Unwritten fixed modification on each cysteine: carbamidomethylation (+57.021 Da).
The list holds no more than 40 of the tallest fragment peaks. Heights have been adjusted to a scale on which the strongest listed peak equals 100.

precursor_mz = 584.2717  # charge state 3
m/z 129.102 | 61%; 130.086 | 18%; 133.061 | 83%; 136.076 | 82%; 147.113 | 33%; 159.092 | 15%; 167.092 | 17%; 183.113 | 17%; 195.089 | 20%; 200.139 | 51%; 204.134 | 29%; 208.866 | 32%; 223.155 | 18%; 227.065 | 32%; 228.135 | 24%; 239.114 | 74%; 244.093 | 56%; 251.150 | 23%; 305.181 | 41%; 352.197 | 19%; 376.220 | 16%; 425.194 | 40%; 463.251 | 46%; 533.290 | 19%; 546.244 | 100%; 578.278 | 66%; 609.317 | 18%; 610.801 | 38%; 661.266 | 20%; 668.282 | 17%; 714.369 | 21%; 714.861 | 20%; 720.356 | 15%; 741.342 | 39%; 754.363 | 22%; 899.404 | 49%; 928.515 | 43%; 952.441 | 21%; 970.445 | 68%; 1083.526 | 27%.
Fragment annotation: 147.11 [y1 +K], 204.13 [y2 +G], 305.18 [y3 +T], 376.22 [y4 +A], 463.25 [y5 +S], 578.28 [y6 +D], 741.34 [y7 +Y], 899.40 [y9 +GT], 970.45 [y10 +A], 1083.53 [y11 +I], 610.80 [y12++ +H], 754.36 [y14++ +WT], 244.09 [b2 +DQ], 668.28 [b5 +WTH], 129.10 [y1-H2O], 130.09 [y1-NH3], 952.44 [y10-H2O], 227.07 [b2-NH3], 223.16 [internal HI-CO], 239.11 [internal TH], 251.15 [internal HI], 352.20 [internal THI], 425.19 [internal WTH], 136.08 [immonium Y], 159.09 [immonium W]
Best match: DQWTHIAGTYDSATGK
Match probability: 0.99
Lower-ranked matches: none found
PTMs: none
Calculated mass: 1749.7958 Da
Mass error: -1.5 ppm
Bond coverage: 12 of 15
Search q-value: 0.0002

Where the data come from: In terms of species, the sample is from Pocillopora acuta. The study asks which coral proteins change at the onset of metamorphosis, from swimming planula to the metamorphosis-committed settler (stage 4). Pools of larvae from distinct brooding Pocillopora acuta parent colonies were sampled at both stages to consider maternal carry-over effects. Sample details: material: whole larvae (pool of 10); time: stage 4 settler. Digestion enzyme: trypsin. Instrument: Q Exactive HF; fragmentation: HCD.